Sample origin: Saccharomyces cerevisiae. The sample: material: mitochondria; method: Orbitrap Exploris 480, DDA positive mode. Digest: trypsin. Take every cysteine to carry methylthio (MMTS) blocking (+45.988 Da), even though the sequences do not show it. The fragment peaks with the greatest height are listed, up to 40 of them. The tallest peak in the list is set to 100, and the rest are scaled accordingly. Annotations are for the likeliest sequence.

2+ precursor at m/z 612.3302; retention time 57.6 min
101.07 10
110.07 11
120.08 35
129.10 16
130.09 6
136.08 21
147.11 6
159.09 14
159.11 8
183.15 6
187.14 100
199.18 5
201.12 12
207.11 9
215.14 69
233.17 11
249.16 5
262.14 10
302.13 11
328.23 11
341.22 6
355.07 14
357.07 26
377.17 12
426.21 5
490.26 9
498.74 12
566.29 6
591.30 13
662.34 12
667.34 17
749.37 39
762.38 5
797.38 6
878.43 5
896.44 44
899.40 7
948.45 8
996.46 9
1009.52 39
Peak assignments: {"y1 +K": 147.11, "y2 +D": 262.14, "y3 +D": 377.17, "y4 +L": 490.26, "y5 +T": 591.30, "y6 +A": 662.34, "y7 +S": 749.37, "y8 +F": 896.44, "y9 +L": 1009.52, "b2 +TL": 215.14, "b3 +L": 328.23, "y1-H2O": 129.10, "y1-NH3": 130.09, "y8-H2O": 878.43, "a2": 187.14, "imm. F": 120.08}
Ranking:
1) TLLFSATLDDK (99%)
Molecular formula: C55H90N12O19
Calculated monoisotopic mass: 1222.6445 Da
Precursor error: +1.1 ppm
Bonds covered: 9 of 10
Protein match: ATP-dependent RNA helicase MSS116, mitochondrial (MSS116, P15424)
Protein positions: 301-311